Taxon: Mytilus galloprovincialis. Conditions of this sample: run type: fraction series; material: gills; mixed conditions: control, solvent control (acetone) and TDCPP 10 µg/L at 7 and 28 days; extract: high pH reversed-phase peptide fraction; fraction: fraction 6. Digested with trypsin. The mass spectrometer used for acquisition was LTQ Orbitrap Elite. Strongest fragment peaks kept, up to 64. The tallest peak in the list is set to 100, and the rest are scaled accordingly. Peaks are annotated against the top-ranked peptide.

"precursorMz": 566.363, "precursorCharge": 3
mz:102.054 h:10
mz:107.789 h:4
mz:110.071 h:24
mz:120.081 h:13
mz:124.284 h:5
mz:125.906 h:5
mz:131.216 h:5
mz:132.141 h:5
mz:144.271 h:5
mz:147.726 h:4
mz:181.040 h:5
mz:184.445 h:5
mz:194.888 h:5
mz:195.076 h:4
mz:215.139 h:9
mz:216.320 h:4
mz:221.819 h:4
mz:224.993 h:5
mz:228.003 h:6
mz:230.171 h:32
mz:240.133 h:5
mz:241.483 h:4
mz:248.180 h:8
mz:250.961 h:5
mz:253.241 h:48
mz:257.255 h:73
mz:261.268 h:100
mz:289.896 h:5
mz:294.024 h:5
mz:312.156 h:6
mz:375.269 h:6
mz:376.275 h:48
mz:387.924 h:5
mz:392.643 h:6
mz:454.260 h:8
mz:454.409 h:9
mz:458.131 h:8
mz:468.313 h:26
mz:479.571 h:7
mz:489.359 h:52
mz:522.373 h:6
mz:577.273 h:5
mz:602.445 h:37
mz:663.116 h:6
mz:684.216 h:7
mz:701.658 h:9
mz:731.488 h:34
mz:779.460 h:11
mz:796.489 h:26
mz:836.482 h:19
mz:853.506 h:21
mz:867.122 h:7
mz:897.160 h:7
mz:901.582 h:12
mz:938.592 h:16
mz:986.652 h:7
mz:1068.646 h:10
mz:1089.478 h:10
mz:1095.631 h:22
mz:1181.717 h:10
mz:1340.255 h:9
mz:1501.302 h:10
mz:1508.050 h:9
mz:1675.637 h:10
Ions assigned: 376.275 y1 +K(tmt); 489.359 y2 +L; 602.445 y3 +L; 731.488 y4 +E; 901.582 y6 +GL; 796.489 b5; 853.506 b6 +G; 1095.631 b8 +LE; 468.313 b2-NH3; 779.460 b5-NH3; 836.482 b6-NH3; 312.156 PVD internal; 102.054 E immonium; 230.171 intact tag
Sequence: (tmt)-RVPVDGLELLK(tmt) [0.99]
PTMs: a TMT 6/10/11-plex tag on the N-terminus and a TMT 6/10/11-plex tag on K11 | Molecular formula: C72[13C]8H139N17[15N]2O20 | Organism: Mytilus galloprovincialis | Precursor neutral mass: 1696.067 Da | Stretches of unproven order: R1-D5